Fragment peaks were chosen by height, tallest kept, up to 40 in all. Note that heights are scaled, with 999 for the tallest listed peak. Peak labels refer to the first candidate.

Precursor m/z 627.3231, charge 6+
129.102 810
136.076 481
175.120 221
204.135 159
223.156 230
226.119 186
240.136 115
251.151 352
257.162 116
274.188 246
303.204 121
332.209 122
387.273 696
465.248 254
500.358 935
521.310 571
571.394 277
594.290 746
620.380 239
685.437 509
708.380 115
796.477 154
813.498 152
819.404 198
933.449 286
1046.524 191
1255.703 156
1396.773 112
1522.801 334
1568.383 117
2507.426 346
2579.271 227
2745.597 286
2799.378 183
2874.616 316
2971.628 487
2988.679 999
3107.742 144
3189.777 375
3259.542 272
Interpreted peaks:
mz,ion
175.120,y1
274.188,y2
387.273,y3
500.358,y4
571.394,y5
685.437,y6
813.498,y7
251.151,b2
465.248,b4
594.290,b5
819.404,b7
933.449,b8
1046.524,b9
2579.271,b22
3259.542,b28
257.162,y2-NH3
796.477,y7-NH3
332.209,b3-H2O
223.156,a2
226.119,int(PQ)
136.076,Imm-Y
Putative peptide: HLVDEPQNLIKQNCDQFEKLGEYGFQNALIVR, confident
Error: +1.7 ppm | Order not shown by the fragments: H1-L2, V3-D4, P6-Q7, I10-E22, Y23-F25

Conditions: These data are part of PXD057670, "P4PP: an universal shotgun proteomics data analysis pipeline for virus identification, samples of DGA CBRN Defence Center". The sample: strain: Vero; material: cell culture supernatant; extract: SP3 bead-based trypsin digest. The enzyme used for digestion was trypsin. Acquisition instrument: Q Exactive.